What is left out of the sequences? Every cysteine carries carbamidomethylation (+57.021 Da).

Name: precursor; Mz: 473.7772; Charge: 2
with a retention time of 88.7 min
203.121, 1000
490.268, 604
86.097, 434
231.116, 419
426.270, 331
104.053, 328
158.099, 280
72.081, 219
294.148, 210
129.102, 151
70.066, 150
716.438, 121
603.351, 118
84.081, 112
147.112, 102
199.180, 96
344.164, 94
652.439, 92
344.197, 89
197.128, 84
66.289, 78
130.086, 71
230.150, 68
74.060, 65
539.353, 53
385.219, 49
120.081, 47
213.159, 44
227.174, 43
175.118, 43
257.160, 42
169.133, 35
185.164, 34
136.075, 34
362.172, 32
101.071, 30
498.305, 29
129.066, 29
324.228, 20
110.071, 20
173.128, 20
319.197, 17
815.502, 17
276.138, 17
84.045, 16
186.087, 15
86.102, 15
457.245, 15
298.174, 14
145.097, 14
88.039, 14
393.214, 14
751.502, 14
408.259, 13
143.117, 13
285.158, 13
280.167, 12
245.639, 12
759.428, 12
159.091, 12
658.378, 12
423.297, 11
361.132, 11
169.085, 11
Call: MVLLPVM[+15.9949]K
Certainty: high, 99%
Calculated mass: 945.5391 Da
Precursor mass error: +0.8 ppm
Matched intensity: 84%
Backbone bonds with an ion: 7 of 7
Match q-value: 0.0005
Protein's organism: Mus musculus
Observed mass: 945.540 Da
Annotation: 70.066 (P immonium), 72.081 (V immonium), 84.081 (K-NH3 immonium), 86.097 (L/I immonium), 104.053 (M immonium), 129.102 (y1-H2O), 130.086 (y1-NH3), 147.112 (y1), 169.133 (PV-CO internal), 185.164 (VL-CO internal), 197.128 (PV internal), 199.180 (LL-CO internal), 203.121 (a2), 213.159 (VL internal), 227.174 (LL internal), 230.150 (y2-CH4SO), 231.116 (b2), 245.639 (y4²⁺), 276.138 (y2-H2O), 294.148 (y2), 324.228 (LLP internal), 344.164 (PVM[+15.9949] internal), 344.197 (b3), 393.214 (y3), 408.259 (y7²⁺), 423.297 (VLLP internal), 426.270 (y4-CH4SO), 457.245 (LPVM[+15.9949] internal), 490.268 (y4), 539.353 (y5-CH4SO), 603.351 (y5), 652.439 (y6-CH4SO), 716.438 (y6), 751.502 (y7-CH4SO), 815.502 (y7)

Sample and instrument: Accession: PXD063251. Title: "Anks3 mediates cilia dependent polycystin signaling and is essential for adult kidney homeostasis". The sample derives from Mus musculus. The sample: strain: Pkd1 flox/flox; Pax8rtTA; TetOCre; material: primary kidney cell culture; extract: anti-Anks3 immunoprecipitate, 75 kDa gel band. Digestion protease: trypsin. Which instrument? Q Exactive Plus.